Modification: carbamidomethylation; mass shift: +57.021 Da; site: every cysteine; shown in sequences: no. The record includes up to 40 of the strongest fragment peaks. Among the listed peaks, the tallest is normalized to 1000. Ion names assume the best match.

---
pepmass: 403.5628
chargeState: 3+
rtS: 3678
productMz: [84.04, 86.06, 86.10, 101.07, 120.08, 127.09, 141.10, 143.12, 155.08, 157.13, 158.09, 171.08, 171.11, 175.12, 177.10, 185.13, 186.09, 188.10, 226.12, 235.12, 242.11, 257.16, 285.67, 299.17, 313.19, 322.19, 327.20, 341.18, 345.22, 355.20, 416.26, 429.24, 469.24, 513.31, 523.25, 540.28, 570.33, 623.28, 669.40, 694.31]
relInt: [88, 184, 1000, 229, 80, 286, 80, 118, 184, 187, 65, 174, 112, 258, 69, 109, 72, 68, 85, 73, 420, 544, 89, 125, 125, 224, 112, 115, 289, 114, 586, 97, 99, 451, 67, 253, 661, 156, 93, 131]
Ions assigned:
  175.12 y(1) +R
  345.22 y(3) +GI
  416.26 y(4) +A
  513.31 y(5) +P
  257.16 y(5)++
  570.33 y(6) +G
  285.67 y(6)++
  669.40 y(7) +V
  171.11 b(2) +IG
  299.17 b(3) +Q
  469.24 b(5) +P[+15.9949]G
  540.28 b(6) +A
  158.09 y(1)-NH3
  523.25 b(6)-NH3
  143.12 a(2)
  127.09 GP-CO internal
  155.08 GP internal
  171.08 P[+15.9949]G internal
  186.09 GQ internal
  226.12 GPA internal
  242.11 QP[+15.9949] internal
  341.18 P[+15.9949]GAV internal
  84.04 Q-NH3 immonium
  86.10 L/I immonium
  101.07 Q immonium
Candidates, best first:
1. IGQP[+15.9949]GAVGPAGIR - 75%

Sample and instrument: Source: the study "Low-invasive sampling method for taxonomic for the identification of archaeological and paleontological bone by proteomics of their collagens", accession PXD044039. Sample conditions: material: bone. The digesting enzyme was trypsin. Acquired on Q Exactive Plus.